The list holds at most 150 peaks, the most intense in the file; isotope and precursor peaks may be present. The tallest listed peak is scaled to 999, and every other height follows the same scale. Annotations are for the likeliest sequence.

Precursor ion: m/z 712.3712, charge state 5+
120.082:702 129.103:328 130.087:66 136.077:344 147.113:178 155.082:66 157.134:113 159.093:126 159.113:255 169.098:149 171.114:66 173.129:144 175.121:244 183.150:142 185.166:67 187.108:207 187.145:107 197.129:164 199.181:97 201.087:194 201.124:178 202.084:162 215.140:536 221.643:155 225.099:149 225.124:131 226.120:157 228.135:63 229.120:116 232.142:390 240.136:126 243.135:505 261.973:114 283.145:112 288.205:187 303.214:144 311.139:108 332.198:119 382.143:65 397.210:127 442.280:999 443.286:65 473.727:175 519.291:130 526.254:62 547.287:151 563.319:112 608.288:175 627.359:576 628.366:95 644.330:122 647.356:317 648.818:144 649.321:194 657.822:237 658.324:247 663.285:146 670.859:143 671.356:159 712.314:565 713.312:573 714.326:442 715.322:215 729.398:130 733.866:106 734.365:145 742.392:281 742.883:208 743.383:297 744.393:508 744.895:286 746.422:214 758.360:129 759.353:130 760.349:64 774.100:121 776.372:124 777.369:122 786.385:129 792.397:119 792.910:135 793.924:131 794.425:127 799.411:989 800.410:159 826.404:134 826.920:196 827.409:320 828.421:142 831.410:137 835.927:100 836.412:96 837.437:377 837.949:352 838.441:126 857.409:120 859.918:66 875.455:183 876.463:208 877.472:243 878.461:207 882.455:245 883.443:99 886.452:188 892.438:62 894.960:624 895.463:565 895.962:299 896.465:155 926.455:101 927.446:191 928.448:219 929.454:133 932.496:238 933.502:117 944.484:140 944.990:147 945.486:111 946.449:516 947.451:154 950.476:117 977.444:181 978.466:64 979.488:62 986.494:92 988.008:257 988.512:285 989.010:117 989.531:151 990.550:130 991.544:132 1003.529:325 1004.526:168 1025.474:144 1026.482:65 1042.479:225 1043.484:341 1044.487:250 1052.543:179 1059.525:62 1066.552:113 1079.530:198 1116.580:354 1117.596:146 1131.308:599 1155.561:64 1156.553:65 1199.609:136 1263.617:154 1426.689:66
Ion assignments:
147.113 y1 +K
303.214 y2 +R
519.291 y4 +TD
647.356 y5 +Q
746.422 y6 +V
932.496 y7 +W
1003.529 y8 +A
670.859 y11^2 +SHL
744.393 y12^2 +F
793.924 y13^2 +V
837.437 y14^2 +S
894.960 y15^2 +D
944.484 y16^2 +V
988.008 y17^2 +S
225.099 b2 +HS
758.360 b6
608.288 b10^2
657.822 b11^2 +V
742.883 b13^2 +LG
792.397 b14^2 +V
835.927 b15^2 +S
986.494 b18^2 +VDS
129.103 y1-H2O
130.087 y1-NH3
729.398 y6-NH3
886.452 y15-NH3^2
979.488 y17-NH3^2
648.818 b11-H2O^2
733.866 b13-H2O^2
734.365 b13-NH3^2
826.920 b15-H2O^2
827.409 b15-NH3^2
876.463 b16-H2O^2
120.082 immonium F
159.093 immonium W
649.321 b11-H2O^2+i
658.324 b11^2+i
671.356 y11^2+i
743.383 b13^2+i
744.895 y12^2+i
794.425 y13^2+i
895.463 y15^2+i
895.962 y15^2+2i
896.465 y15^2+3i
933.502 y7+i
944.990 y16^2+i
945.486 y16^2+2i
988.512 y17^2+i
989.010 y17^2+2i
1004.526 y8+i
Assignment: HSEFEKLNTEVLGVSVDSVFSHLAWVQTDRK (99%)
Elemental formula: C159H245N43O50 | Error: +6.9 ppm | Bonds covered: 19 of 30 | Source protein: 2-Cys peroxiredoxin BAS1, chloroplastic (BAS1, Q96291) | Order not shown by the fragments: H1-S2, E3-K6, L7-E10, L12-G13, S21-L23, T28-D29

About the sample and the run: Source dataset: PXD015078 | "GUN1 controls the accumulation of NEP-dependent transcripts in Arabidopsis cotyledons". The sample originates from Arabidopsis thaliana. Digestion of the proteins employed trypsin. Source instrument: Q Exactive.